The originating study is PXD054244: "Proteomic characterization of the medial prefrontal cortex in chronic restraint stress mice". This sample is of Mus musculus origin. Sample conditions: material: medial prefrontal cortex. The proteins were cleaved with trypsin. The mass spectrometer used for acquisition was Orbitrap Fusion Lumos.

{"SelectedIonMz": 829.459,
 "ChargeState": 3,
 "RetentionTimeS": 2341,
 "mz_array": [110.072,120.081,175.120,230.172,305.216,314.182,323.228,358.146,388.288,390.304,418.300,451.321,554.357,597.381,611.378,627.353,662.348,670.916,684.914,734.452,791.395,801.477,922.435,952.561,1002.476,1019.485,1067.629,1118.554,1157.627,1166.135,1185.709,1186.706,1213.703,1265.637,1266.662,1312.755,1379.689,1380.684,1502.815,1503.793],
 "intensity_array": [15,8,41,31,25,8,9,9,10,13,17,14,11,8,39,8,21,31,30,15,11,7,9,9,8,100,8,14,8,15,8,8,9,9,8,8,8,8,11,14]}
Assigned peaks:
| m/z | ion |
|---|---|
| 120.081 | F immonium |
| 175.120 | y1 |
| 305.216 | whole tag |
| 358.146 | int. PME |
| 390.304 | a1 |
| 418.300 | b1 |
| 554.357 | b4²⁺ |
| 611.378 | b5²⁺ |
| 662.348 | y6 |
| 684.914 | b6²⁺ |
| 734.452 | b7²⁺ |
| 791.395 | y7 |
| 922.435 | y8 |
| 1019.485 | y9 |
| 1118.554 | y10 |
| 1265.637 | y11 |
Peptide matches:
  [TMTpro]-IK[TMTpro]QENFVPMESSALER (very high, 99%)
Molecular formula: C97[13C]14H182N24[15N]4O33S; Calculated mass: 2485.3496 Da; Share of listed intensity explained: 58%; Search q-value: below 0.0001; Protein: Calmodulin-binding transcription activator 1 (Camta1, A2A891); Protein positions: 1414-1429; Neutral mass: 2485.355 Da